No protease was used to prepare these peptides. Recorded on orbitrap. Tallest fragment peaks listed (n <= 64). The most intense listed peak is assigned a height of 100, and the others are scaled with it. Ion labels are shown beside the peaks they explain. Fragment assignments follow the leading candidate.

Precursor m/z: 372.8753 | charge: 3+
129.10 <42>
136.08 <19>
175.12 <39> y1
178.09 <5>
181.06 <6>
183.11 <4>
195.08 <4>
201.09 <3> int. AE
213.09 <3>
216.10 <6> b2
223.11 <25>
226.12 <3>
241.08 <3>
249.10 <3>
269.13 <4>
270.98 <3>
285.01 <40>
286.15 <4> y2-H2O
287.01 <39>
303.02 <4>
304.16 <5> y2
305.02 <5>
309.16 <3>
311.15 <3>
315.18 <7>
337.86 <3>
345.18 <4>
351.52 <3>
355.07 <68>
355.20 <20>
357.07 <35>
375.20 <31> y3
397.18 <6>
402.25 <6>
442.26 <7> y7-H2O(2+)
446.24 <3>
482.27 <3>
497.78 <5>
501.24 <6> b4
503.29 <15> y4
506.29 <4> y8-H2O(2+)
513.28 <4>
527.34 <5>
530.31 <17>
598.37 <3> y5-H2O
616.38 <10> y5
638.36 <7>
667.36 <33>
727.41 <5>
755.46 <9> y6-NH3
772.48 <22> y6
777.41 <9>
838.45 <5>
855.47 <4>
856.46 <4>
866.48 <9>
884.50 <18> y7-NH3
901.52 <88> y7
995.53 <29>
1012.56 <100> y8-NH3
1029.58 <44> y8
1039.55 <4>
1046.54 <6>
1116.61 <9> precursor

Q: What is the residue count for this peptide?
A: A total of 9 residues.

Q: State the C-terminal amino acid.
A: It is arginine (R).

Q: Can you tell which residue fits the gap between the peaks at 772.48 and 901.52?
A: Subtraction gives 129.04, which matches the residue mass of glutamate (E) (129.04).

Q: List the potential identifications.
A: SQERIKAER
Assignment confidence: very strong, 99%
Runners-up: none found

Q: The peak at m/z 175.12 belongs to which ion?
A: m/z 175.12 corresponds to y1, i.e. the last residue (R), charge 1+.